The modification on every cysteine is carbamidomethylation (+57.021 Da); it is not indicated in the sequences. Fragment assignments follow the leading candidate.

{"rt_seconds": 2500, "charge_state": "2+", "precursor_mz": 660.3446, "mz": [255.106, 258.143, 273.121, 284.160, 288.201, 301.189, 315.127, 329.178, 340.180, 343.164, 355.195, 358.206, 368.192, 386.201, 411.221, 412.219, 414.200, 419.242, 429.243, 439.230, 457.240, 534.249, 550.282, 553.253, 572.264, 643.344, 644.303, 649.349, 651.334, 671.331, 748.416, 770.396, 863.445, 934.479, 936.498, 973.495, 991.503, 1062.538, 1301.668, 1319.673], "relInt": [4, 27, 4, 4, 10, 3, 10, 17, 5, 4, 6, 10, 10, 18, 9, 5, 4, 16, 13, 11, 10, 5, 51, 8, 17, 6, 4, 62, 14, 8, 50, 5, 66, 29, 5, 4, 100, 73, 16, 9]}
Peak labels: 288.201 is y2, 419.242 is y3, 550.282 is y4, 649.349 is y5, 748.416 is y6, 863.445 is y7, 934.479 is y8, 991.503 is y9, 1062.538 is y10, 258.143 is b3, 329.178 is b4, 386.201 is b5, 457.240 is b6, 572.264 is b7, 671.331 is b8, 770.396 is b9, 973.495 is y9-H2O, 368.192 is b5-H2O, 439.230 is b6-H2O, 358.206 is a5, 429.243 is a6, 651.334 is p-H2O^2+, 1319.673 is p, 315.127 is AGAD internal
Likeliest peptide: SGLAGADVVMMLR (99%)
PTMs: none | Elemental formula: C55H98N16O17S2 | Theoretical neutral mass: 1318.6737 Da | Protein match: Aspartate carbamoyltransferase catalytic subunit (pyrB, Q9A5K4) | Location: 231-243 | Precursor neutral mass: 1318.675 Da | Residues whose order the peaks leave open: S1-L3, L12-R13

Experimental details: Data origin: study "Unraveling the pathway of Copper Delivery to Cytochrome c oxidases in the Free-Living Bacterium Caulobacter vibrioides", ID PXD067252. The sample material stems from Caulobacter vibrioides NA1000. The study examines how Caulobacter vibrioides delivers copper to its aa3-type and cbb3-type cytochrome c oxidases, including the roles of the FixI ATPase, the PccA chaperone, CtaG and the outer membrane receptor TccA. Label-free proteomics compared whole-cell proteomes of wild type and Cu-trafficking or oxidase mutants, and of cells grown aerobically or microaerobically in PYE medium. Proteolysis was carried out with trypsin. Instrument used: timsTOF Pro.